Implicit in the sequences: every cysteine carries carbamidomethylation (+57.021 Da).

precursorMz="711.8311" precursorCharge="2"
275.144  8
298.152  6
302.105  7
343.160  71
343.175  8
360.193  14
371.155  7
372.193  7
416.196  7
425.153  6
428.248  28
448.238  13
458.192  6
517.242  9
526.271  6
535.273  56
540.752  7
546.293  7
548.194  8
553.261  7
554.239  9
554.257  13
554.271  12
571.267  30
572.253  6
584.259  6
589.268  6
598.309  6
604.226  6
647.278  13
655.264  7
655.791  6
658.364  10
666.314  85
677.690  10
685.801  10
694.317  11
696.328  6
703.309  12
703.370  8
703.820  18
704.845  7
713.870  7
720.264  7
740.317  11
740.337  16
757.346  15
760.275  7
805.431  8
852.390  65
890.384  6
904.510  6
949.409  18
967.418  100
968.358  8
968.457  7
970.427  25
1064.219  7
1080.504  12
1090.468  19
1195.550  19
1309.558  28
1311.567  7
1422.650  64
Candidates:
* IDNLDWMSAETK - secure
Share of listed intensity explained: 58%; Bonds covered: 7 of 11; Precursor neutral mass: 1421.648 Da
Identified fragments: y8 967.418 | y6 666.314 | b3 343.160 | y7 852.390 | precursor 1422.650 | y5 535.273 | b5 571.267 | y11 1309.558 | y8-H2O 949.409 | b6 757.346 | y4 448.238 | precursor-NH3++ 703.309 | y9 1080.504 | b6-NH3 740.317 | b5-NH3 554.239 | y9++ 540.752 | b5-H2O 553.261 | y10-NH3++ 589.268

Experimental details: The sample is from Caulobacter vibrioides NA1000. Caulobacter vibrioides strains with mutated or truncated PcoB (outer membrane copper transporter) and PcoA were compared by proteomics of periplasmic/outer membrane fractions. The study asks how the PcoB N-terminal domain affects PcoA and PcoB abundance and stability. Protein digestion was performed with trypsin. Spectra from timsTOF Pro.